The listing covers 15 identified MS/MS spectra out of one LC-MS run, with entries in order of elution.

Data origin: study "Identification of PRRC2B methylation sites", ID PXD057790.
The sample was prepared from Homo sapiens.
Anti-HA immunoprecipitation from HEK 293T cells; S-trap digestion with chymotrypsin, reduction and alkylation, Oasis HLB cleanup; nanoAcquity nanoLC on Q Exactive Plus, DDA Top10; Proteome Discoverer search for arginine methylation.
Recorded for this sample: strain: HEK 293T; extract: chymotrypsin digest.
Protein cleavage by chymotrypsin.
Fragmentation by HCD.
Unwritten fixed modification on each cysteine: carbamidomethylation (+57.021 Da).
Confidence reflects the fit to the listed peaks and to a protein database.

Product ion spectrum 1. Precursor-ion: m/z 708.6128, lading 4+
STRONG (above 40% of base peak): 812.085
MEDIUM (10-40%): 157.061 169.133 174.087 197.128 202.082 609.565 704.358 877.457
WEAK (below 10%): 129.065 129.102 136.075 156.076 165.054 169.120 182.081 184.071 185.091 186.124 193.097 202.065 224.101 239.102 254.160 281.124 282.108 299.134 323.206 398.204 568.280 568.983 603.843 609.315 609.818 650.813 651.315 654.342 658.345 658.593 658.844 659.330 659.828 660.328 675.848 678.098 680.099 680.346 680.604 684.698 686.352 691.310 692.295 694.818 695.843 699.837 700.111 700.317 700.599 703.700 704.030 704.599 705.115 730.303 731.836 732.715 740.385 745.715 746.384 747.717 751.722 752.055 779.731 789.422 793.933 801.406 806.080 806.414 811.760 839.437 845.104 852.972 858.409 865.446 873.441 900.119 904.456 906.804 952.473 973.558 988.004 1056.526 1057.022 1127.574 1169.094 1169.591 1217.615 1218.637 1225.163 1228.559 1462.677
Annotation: 182.081 y1 +Y, 239.102 y2 +G, 730.303 y7, 858.409 y8 +K, 1228.559 y12, 1462.677 y14 +PH, 731.836 y14(2+), 952.473 y18(2+), 988.004 y19(2+) +A, 1056.526 y20(2+) +H, 1169.094 y22(2+) +PK, 779.731 y22(3+), 1217.615 y23(2+) +P, 812.085 y23(3+), 845.104 y24(3+) +V, 877.457 y25(3+) +P, 658.345 y25(4+), 680.099 y26(4+) +S, 202.082 b2 +NS, 299.134 b3 +P, 398.204 b4 +V, 1225.163 b23(2+), 184.071 b2-H2O, 281.124 b3-H2O, 282.108 b3-NH3, 793.933 b15-NH3(2+), 174.087 a2, 704.358 p-NH3(4+), 129.065 internal AG, 169.133 internal PV-CO, 185.091 internal SP, 186.124 internal GK, 197.128 internal PV, 323.206 internal PPK, 136.075 imm Y, 658.593 y25(4+) M+1, 658.844 y25(4+) M+2, 680.346 y26(4+) M+1, 1057.022 y20(2+) M+1, 1169.591 y22(2+) M+1
Proposed peptide: NSPVPPKHAGKKQPHGGQQKPSYGSGY
Match confidence: 99%

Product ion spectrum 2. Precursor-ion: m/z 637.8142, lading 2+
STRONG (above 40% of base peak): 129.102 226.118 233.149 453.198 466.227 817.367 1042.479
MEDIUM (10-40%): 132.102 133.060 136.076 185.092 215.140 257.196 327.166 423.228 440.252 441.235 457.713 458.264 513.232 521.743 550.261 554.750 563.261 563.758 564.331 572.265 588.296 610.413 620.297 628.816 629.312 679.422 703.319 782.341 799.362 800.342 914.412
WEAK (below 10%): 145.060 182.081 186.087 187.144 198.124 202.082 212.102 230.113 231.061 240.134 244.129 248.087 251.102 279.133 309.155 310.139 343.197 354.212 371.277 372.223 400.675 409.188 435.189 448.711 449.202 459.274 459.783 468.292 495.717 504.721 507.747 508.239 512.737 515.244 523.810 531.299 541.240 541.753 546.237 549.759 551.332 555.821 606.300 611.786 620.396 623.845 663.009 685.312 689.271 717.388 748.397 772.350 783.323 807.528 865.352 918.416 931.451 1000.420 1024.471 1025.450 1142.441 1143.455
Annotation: 132.102 y1 +L, 233.149 y2 +T, 458.264 y4 +PQ, 257.196 b2 +KK, 372.223 b3 +D, 588.296 b5 +SE, 703.319 b6 +D, 817.367 b7 +N, 409.188 b7(2+), 914.412 b8 +P, 457.713 b8(2+), 1042.479 b9 +Q, 521.743 b9(2+), 572.265 b10(2+) +T, 215.140 y2-H2O, 343.197 y3-H2O, 440.252 y4-H2O, 441.235 y4-NH3, 1000.420 y9-H2O, 354.212 b3-H2O, 685.312 b6-H2O, 799.362 b7-H2O, 800.342 b7-NH3, 400.675 b7-NH3(2+), 448.711 b8-H2O(2+), 449.202 b8-NH3(2+), 1024.471 b9-H2O, 1025.450 b9-NH3, 512.737 b9-H2O(2+), 513.232 b9-NH3(2+), 563.261 b10-H2O(2+), 563.758 b10-NH3(2+), 628.816 p-H2O(2+), 198.124 internal PQ-CO, 212.102 internal NP, 226.118 internal PQ, 230.113 internal QT, 244.129 internal KD, 309.155 internal PQT-H2O, 327.166 internal PQT
Proposed peptide: KKDSEDNPQTL
Match confidence: 99%

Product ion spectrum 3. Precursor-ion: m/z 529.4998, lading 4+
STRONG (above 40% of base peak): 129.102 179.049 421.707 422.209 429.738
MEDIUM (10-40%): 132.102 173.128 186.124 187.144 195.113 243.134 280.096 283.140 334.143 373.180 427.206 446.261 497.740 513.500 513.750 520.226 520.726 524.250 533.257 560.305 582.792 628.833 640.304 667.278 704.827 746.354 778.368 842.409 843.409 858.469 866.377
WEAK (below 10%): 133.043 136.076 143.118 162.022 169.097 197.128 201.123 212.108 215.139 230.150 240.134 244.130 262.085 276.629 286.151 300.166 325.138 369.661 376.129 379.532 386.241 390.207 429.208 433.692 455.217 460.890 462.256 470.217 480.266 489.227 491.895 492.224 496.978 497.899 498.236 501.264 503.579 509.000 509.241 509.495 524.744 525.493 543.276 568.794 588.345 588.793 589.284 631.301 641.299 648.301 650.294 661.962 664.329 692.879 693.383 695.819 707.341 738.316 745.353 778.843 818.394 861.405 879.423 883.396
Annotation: 132.102 y1 +L, 446.261 y4 +GKE, 560.305 y5 +N, 707.341 y6 +M(ox), 286.151 b2 +ER, 212.108 b3(2+) +H, 276.629 b4(2+) +E, 667.278 b5 +D, 334.143 b5(2+), 738.316 b6 +A, 369.661 b6(2+), 866.377 b7 +Q, 433.692 b7(2+), 497.740 b8(2+) +K, 533.257 b9(2+) +A, 582.792 b10(2+) +V, 640.304 b11(2+) +D, 427.206 b11(3+), 704.827 b12(2+) +E, 470.217 b12(3+), 661.962 b17(3+), 243.134 y2-H2O, 543.276 y5-NH3, 325.138 b5-H2O(2+), 489.227 b8-NH3(2+), 524.250 b9-H2O(2+), 524.744 b9-NH3(2+), 631.301 b11-H2O(2+), 695.819 b12-H2O(2+), 513.500 p-CH4SO(4+), 300.166 internal NGK, 429.208 internal NGKE, 513.750 p-CH4SO(4+) M+1
Proposed peptide: ERHEDAQKAVDEM(ox)NGKEL
Match confidence: 99%

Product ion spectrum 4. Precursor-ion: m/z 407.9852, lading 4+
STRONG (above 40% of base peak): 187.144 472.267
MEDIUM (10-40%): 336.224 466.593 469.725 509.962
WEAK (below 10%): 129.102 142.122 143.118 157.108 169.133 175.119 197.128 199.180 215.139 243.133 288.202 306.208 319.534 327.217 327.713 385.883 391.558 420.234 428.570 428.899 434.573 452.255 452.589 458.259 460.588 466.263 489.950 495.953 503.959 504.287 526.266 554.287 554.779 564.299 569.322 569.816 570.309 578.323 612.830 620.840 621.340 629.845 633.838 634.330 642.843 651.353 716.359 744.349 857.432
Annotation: 175.119 y1 +R, 288.202 y2 +L, 336.224 y5(2+) +ARR, 319.534 y7(3+) +RE, 391.558 y9(3+) +SE, 651.353 y10(2+) +E, 434.573 y10(3+), 472.267 y11(3+) +L, 509.962 y12(3+) +L, 215.139 b2 +TL, 157.108 y1-H2O, 327.713 y5-NH3(2+), 578.323 y9-NH3(2+), 642.843 y10-NH3(2+), 197.128 b2-H2O, 187.144 a2, 243.133 internal LE
Proposed peptide: TLLESEREARRLR
Match confidence: 99%

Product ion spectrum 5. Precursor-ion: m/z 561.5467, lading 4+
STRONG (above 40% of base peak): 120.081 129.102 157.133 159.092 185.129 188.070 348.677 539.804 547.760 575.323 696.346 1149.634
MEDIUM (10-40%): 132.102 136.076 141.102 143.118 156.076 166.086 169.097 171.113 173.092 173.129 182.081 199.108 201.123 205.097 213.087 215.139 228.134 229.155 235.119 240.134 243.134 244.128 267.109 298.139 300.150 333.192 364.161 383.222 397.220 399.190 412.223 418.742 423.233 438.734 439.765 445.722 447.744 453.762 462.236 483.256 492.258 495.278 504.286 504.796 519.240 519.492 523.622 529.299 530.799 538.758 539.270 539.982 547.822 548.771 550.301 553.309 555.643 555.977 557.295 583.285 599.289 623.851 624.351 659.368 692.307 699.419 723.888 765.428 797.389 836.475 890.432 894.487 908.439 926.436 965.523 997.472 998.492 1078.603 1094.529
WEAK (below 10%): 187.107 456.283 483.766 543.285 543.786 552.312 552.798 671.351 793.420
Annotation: 205.097 y1 +W, 333.192 y2 +K, 462.236 y3 +E, 599.289 y4 +H, 300.150 y4(2+), 696.346 y5 +P, 348.677 y5(2+), 797.389 y6 +T, 926.436 y7 +E, 997.472 y8 +A, 1094.529 y9 +P, 583.285 y10(2+) +A, 483.256 y17(4+), 543.786 y19(4+) +LE, 185.129 b2 +AL, 550.301 b5 +EHV, 397.220 b7(2+) +RS, 453.762 b8(2+) +I, 504.286 b9(2+) +T, 1078.603 b10 +A, 539.804 b10(2+), 1149.634 b11 +A, 575.323 b11(2+), 623.851 b12(2+) +P, 659.368 b13(2+) +A, 723.888 b14(2+) +E, 538.758 y9-H2O(2+), 495.278 b9-H2O(2+), 530.799 b10-H2O(2+), 157.133 a2, 141.102 internal AP-CO, 169.097 internal AP, 171.113 internal TP-CO, 173.092 internal TA, 173.129 internal SI-CO, 199.108 internal TP, 201.123 internal SI, 215.139 internal IT, 235.119 internal PH, 240.134 internal AAP, 243.134 internal LE, 244.128 internal TAA, 267.109 internal EH, 298.139 internal PAE, 364.161 internal PHE, 399.190 internal PAET, 492.258 internal PHEK, 159.092 imm W, 624.351 b12(2+) M+1
Proposed peptide: ALEHVRSITAAPAETPHEKW
Match confidence: 99%

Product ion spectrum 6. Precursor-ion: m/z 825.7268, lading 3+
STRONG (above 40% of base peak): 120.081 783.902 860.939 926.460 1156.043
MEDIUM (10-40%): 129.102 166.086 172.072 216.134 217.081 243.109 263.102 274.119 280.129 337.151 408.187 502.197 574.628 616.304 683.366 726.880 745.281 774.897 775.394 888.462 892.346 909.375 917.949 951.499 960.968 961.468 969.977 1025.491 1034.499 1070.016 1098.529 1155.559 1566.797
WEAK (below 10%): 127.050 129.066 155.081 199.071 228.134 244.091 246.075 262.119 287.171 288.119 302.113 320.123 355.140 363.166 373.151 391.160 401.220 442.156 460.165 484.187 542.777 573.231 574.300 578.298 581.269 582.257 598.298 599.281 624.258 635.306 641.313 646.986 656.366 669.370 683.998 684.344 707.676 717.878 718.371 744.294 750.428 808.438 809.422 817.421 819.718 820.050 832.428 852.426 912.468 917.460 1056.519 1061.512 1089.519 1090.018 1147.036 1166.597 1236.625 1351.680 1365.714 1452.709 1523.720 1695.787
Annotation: 166.086 y1 +F, 280.129 y2 +N, 337.151 y3 +G, 408.187 y4 +A, 624.258 y6 +SE, 909.375 y9 +PGM, 216.134 b2 +SK, 287.171 b3 +A, 616.304 b6 +NSQ, 542.777 b11(2+), 578.298 b12(2+) +A, 1365.714 b14 +PI, 683.366 b14(2+), 726.880 b15(2+) +S, 1566.797 b16 +N, 783.902 b16(2+), 832.428 b17(2+) +P, 860.939 b18(2+) +G, 926.460 b19(2+) +M, 969.977 b20(2+) +S, 1034.499 b21(2+) +E, 1070.016 b22(2+) +A, 1098.529 b23(2+) +G, 262.119 y2-H2O, 263.102 y2-NH3, 320.123 y3-NH3, 391.160 y4-NH3, 892.346 y9-NH3, 598.298 b6-H2O, 599.281 b6-NH3, 717.878 b15-H2O(2+), 718.371 b15-NH3(2+), 774.897 b16-H2O(2+), 775.394 b16-NH3(2+), 852.426 b18-NH3(2+), 917.460 b19-H2O(2+), 917.949 b19-NH3(2+), 960.968 b20-H2O(2+), 961.468 b20-NH3(2+), 1025.491 b21-H2O(2+), 1089.519 b23-H2O(2+), 1090.018 b23-NH3(2+), 1147.036 b24-NH3(2+), 819.718 p-H2O(3+), 820.050 p-NH3(3+), 129.066 internal AG, 155.081 internal PG, 172.072 internal GN, 199.071 internal SE-H2O, 217.081 internal SE, 243.109 internal AGN, 288.119 internal SEA, 373.151 internal PGMS, 502.197 internal PGMSE, 573.231 internal PGMSEA, 120.081 imm F
Proposed peptide: SKANSQPSAGRAPISNPGMSEAGNF
Match confidence: 99%

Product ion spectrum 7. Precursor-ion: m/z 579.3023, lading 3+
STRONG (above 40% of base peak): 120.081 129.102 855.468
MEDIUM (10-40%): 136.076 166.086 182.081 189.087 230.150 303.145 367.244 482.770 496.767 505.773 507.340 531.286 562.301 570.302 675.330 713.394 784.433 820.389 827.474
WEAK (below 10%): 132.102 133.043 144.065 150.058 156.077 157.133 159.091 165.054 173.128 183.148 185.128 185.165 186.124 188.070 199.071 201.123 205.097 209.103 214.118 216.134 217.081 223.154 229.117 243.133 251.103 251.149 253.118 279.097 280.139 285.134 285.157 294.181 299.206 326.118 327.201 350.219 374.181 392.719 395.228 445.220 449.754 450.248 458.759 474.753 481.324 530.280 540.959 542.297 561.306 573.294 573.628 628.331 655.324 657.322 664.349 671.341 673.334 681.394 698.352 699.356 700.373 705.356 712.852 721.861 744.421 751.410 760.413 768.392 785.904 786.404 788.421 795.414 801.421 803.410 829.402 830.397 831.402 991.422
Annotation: 166.086 y1 +F, 294.181 y2 +K, 395.228 y3 +T, 542.297 y4 +F, 705.356 y5 +Y, 820.389 y6 +D, 531.286 y8(2+) +LK, 760.413 y12(2+), 540.959 y13(3+) +T, 217.081 b2 +DT, 675.330 b6, 788.421 b7 +L, 458.759 b8(2+) +K, 671.341 b11(2+) +DYF, 721.861 b12(2+) +T, 785.904 b13(2+) +K, 751.410 y12-H2O(2+), 199.071 b2-H2O, 657.322 b6-H2O, 449.754 b8-H2O(2+), 450.248 b8-NH3(2+), 712.852 b12-H2O(2+), 189.087 a2, 573.294 p-H2O(3+), 573.628 p-NH3(3+), 120.081 imm F, 136.076 imm Y, 786.404 b13(2+) M+1
Proposed peptide: DTSKKDLKDYFTKF
Match confidence: 99%

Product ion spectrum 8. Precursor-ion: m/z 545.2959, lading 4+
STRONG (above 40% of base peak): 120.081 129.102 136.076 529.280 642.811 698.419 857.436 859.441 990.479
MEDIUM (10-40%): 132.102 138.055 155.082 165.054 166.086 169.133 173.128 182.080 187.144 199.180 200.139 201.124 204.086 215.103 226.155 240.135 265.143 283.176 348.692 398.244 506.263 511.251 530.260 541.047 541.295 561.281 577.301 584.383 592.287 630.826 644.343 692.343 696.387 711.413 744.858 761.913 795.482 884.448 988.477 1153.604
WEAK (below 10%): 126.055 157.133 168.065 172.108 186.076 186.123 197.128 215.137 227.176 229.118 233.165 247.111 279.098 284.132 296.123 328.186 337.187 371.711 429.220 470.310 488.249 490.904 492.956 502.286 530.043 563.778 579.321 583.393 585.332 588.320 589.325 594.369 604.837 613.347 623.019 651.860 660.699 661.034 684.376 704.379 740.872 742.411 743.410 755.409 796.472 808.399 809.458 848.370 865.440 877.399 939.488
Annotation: 182.080 y1 +Y, 696.387 y5, 348.692 y5(2+), 506.263 y8(2+) +LSD, 563.778 y9(2+) +D, 592.287 y10(2+) +G, 642.811 y11(2+) +T, 692.343 y12(2+) +V, 740.872 y13(2+) +P, 186.123 b3(2+) +LRT, 470.310 b4 +V, 583.393 b5 +L, 698.419 b6 +D, 795.482 b7 +P, 398.244 b7(2+), 684.376 b13(2+), 328.186 internal VLD, 136.076 imm Y
Proposed peptide: LRTVLDPVTGDLSDTRTRY
Match confidence: 98%

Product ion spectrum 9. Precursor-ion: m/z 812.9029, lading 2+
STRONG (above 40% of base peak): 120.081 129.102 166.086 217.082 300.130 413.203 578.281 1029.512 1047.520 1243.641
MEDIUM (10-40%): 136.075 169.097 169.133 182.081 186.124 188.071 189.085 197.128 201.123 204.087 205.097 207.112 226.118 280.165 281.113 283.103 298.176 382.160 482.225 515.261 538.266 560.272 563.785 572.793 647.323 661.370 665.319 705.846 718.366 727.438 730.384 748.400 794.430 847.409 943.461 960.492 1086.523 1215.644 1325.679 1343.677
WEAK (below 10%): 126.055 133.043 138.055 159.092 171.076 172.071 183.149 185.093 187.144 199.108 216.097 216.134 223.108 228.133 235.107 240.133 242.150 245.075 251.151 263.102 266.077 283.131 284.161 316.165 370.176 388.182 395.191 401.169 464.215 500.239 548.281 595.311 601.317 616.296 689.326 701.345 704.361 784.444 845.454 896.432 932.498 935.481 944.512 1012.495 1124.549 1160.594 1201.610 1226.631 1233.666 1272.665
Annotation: 166.086 y1 +F, 281.113 y2 +D, 382.160 y3 +T, 578.281 y5 +PV, 665.319 y6 +S, 1325.679 y12, 172.071 b2 +NG, 300.130 b3 +Q, 647.323 b6 +PIH, 718.366 b7 +A, 847.409 b8 +E, 960.492 b9 +L, 1047.520 b10 +S, 572.793 b11(2+) +P, 1243.641 b12 +V, 263.102 y2-H2O, 560.272 y5-H2O, 283.103 b3-NH3, 701.345 b7-NH3, 943.461 b9-NH3, 1029.512 b10-H2O, 515.261 b10-H2O(2+), 563.785 b11-H2O(2+), 1226.631 b12-NH3, 932.498 a9, 1215.644 a12, 169.133 internal PV-CO, 185.093 internal SP, 189.085 internal TD-CO, 197.128 internal PV, 201.123 internal LS, 217.082 internal TD, 226.118 internal QP, 251.151 internal IH, 280.165 internal LSP-H2O, 284.161 internal SPV, 298.176 internal LSP, 413.203 internal PVTD, 548.281 internal PIHAE, 661.370 internal PIHAEL, 120.081 imm F
Proposed peptide: NGQPIHAELSPVTDF
Match confidence: 99%

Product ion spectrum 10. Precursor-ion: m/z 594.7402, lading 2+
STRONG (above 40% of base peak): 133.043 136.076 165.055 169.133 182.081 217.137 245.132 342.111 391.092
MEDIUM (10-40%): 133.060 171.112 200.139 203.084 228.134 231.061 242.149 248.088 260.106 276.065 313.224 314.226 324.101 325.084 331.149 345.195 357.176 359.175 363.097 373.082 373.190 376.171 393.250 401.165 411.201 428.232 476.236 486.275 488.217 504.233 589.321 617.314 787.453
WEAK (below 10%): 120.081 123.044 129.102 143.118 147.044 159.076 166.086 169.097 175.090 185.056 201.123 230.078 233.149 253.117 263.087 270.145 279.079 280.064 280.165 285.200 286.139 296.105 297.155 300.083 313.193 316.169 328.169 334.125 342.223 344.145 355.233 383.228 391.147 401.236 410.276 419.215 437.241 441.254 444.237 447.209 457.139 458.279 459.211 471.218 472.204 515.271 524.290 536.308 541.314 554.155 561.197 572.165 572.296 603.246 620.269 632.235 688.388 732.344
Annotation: 182.081 y1 +Y, 342.111 y2 +C, 457.139 y3 +D, 572.165 y4 +D, 245.132 b2 +LM, 376.171 b3 +M, 447.209 b4 +A, 504.233 b5 +G, 617.314 b6 +I, 732.344 b7 +D, 324.101 y2-H2O, 554.155 y4-H2O, 217.137 a2, 419.215 a4, 476.236 a5, 589.321 a6, 242.149 internal AGI, 260.106 internal MAG, 286.139 internal GID, 334.125 internal MMA, 344.145 internal IDD, 357.176 internal AGID, 373.190 internal MAGI, 391.092 internal DDC, 391.147 internal MMAG, 401.165 internal GIDD, 133.043 imm C(cam), 136.076 imm Y
Proposed peptide: LMMAGIDDCY
Match confidence: 99%

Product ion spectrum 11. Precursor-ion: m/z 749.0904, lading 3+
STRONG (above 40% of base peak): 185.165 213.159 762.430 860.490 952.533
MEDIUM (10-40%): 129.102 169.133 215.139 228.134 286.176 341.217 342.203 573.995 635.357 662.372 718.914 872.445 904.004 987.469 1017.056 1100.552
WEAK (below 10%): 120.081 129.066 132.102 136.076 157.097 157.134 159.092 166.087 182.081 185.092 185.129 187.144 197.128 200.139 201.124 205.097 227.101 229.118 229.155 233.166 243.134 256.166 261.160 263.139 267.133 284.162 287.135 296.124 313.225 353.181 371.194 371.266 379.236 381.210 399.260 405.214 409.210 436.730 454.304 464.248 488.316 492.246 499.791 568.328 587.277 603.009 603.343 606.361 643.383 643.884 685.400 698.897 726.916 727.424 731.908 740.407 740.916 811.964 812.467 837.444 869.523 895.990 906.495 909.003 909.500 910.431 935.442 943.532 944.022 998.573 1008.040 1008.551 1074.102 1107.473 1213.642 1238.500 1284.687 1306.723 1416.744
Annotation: 132.102 y1 +L, 488.316 y4 +TRV, 998.573 y8, 499.791 y8(2+), 662.372 y11(2+) +PLD, 718.914 y12(2+) +L, 762.430 y13(2+) +S, 811.964 y14(2+) +V, 860.490 y15(2+) +P, 904.004 y16(2+) +S, 952.533 y17(2+) +P, 635.357 y17(3+), 1017.056 y18(2+) +E, 213.159 b2 +VL, 342.203 b3 +E, 1008.040 b18(2+), 943.532 y17-H2O(2+), 944.022 y17-NH3(2+), 185.165 a2, 157.097 internal PS-CO, 169.133 internal PV-CO, 185.092 internal PS, 197.128 internal PV, 201.124 internal SL, 215.139 internal LE-CO, 227.101 internal EP, 229.118 internal LD, 243.134 internal LE, 284.162 internal SPV, 371.194 internal SPVS, 381.210 internal PSPV, 812.467 y14(2+) M+1
Proposed peptide: VLEPSPVSLPLDRPQETRVL
Match confidence: 99%

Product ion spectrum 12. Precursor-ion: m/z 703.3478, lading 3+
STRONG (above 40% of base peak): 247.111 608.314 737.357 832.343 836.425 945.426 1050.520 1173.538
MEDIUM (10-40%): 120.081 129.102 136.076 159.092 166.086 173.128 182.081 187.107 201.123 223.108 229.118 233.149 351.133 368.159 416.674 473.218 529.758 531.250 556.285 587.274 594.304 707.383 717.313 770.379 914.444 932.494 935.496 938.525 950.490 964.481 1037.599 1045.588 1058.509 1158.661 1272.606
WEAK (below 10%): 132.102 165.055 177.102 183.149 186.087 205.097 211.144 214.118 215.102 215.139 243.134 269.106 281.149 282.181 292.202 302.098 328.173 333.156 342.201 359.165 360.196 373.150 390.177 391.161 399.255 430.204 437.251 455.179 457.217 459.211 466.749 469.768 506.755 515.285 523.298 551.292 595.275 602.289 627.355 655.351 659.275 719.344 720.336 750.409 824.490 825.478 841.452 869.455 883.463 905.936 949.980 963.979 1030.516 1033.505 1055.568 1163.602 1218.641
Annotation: 182.081 y1 +Y, 281.149 y2 +V, 437.251 y3 +R, 551.292 y4 +N, 608.314 y5 +G, 737.357 y6 +E, 836.425 y7 +V, 935.496 y8 +V, 1050.520 y9 +D, 1163.602 y10 +I, 359.165 b3 +RSD, 430.204 b4 +A, 531.250 b5 +T, 602.289 b6 +A, 717.313 b7 +D, 832.343 b8 +D, 416.674 b8(2+), 945.426 b9 +L, 473.218 b9(2+), 1058.509 b10 +I, 529.758 b10(2+), 1173.538 b11 +D, 587.274 b11(2+), 1272.606 b12 +V, 914.444 b17(2+), 963.979 b18(2+) +V, 719.344 y6-H2O, 720.336 y6-NH3, 905.936 b17-NH3(2+), 1030.516 a10, 187.107 internal DV-CO, 215.102 internal DV, 229.118 internal DL, 302.098 internal ADD, 328.173 internal GNR, 342.201 internal DLI, 457.217 internal EGNR, 136.076 imm Y, 964.481 b18(2+) M+1
Proposed peptide: RSDATADDLIDVVEGNRVY
Match confidence: 99%
Apparently also in the isolation window: TVAKDPIVNVWY (2+, m/z 702.88): 201.123 b2, 368.159 y2, 515.285 b5, 824.490 b8, 938.525 b9, 1037.599 b10

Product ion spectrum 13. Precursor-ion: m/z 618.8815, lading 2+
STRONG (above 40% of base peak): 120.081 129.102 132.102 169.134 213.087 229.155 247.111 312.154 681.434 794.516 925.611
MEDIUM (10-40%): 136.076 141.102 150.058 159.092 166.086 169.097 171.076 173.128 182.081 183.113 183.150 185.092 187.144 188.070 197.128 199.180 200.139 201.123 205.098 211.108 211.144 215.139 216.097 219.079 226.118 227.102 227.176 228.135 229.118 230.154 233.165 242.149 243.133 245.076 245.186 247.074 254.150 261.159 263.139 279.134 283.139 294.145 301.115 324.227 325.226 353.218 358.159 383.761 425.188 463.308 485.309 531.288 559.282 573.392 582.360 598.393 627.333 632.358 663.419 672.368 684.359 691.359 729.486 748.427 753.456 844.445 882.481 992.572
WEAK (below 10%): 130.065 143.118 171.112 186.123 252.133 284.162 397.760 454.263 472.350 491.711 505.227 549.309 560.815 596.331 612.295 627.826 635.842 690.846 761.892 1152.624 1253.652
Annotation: 132.102 y1 +L, 245.186 y2 +I, 472.350 y4 +KV, 573.392 y5 +T, 729.486 y7 +GV, 925.611 y9 +PV, 463.308 y9(2+), 213.087 b2 +DP, 312.154 b3 +V, 992.572 b10, 227.176 y2-H2O, 294.145 b3-H2O, 185.092 a2, 284.162 a3, 254.150 internal PVG, 353.218 internal VPVG, 454.263 internal PVGVT, 582.360 internal PVGVTK
Proposed peptide: DPVPVGVTKVIL
Match confidence: 99%

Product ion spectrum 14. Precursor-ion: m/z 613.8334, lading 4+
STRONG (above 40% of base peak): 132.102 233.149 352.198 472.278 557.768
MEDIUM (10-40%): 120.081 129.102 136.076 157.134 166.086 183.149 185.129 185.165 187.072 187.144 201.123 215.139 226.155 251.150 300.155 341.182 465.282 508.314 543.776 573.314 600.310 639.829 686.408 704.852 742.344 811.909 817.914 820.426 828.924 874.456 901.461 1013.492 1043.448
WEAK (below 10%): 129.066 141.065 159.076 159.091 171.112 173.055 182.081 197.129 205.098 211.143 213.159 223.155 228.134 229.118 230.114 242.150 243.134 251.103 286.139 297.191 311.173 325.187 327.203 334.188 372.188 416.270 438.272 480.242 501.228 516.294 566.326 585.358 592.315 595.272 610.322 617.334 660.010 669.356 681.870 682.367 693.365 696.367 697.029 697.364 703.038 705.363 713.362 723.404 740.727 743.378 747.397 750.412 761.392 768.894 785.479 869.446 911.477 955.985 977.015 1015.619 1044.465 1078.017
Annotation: 132.102 y1 +L, 233.149 y2 +T, 610.322 y11(2+), 215.139 b2 +TI, 352.198 b3 +H, 465.282 b4 +L, 566.326 b5 +T, 750.412 b7 +SP, 681.870 b12(2+), 747.397 b13(2+) +M, 811.909 b14(2+) +E, 617.334 b16(3+) +KV, 740.727 b20(3+), 197.129 b2-H2O, 334.188 b3-H2O, 187.144 a2, 242.150 internal LAG, 286.139 internal TSP, 682.367 b12(2+) M+1
Proposed peptide: TIHLTSPVVREEMEKVLAGETL
Match confidence: 99%

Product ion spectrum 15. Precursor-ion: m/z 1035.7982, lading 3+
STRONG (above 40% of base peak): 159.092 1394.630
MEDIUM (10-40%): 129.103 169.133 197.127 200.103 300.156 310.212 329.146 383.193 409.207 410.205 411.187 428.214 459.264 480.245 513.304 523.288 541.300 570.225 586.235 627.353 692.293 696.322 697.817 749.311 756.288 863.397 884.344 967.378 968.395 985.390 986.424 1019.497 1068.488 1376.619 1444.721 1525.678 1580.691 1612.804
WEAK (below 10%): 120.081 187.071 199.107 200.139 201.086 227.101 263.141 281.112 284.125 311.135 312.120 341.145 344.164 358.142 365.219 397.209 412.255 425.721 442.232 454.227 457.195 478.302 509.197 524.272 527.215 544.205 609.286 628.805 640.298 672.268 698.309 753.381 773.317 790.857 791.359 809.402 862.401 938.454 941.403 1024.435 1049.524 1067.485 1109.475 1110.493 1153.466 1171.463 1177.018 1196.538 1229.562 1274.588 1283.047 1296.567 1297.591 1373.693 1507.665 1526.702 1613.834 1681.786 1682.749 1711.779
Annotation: 281.112 y2 +DF, 409.207 y3 +K, 480.245 y4 +A, 609.286 y5 +E, 696.322 y6 +S, 809.402 y7 +L, 938.454 y8 +E, 1067.485 y9 +E, 1196.538 y10 +E, 1297.591 y11 +T, 1394.630 y12 +P, 697.817 y12(2+), 1580.691 y13 +W, 790.857 y13(2+), 1681.786 y14 +T, 1177.018 y20(2+), 1283.047 y22(2+) +PD, 200.103 b2 +QA, 329.146 b3 +E, 428.214 b4 +V, 541.300 b5 +I, 753.381 b7 +PD, 1110.493 b10 +PME, 1296.567 b12 +GE, 1525.678 b14 +QT, 1711.779 b15 +W, 640.298 y11-H2O(2+), 1376.619 y12-H2O, 311.135 b3-H2O, 312.120 b3-NH3, 410.205 b4-H2O, 411.187 b4-NH3, 523.288 b5-H2O, 524.272 b5-NH3, 1507.665 b14-H2O, 513.304 a5, 187.071 internal EG, 199.107 internal PT, 200.139 internal AK, 201.086 internal AE, 300.156 internal AEV, 310.212 internal VIP, 358.142 internal PME, 457.195 internal PTEE, 544.205 internal PMEGE, 570.225 internal PDPME, 586.235 internal PTEEE, 672.268 internal PMEGEQ, 120.081 imm F, 159.092 imm W, 791.359 y13(2+) M+1
Proposed peptide: QAEVIPDPMEGEQTWPTEEELSEAKDF
Match confidence: 99%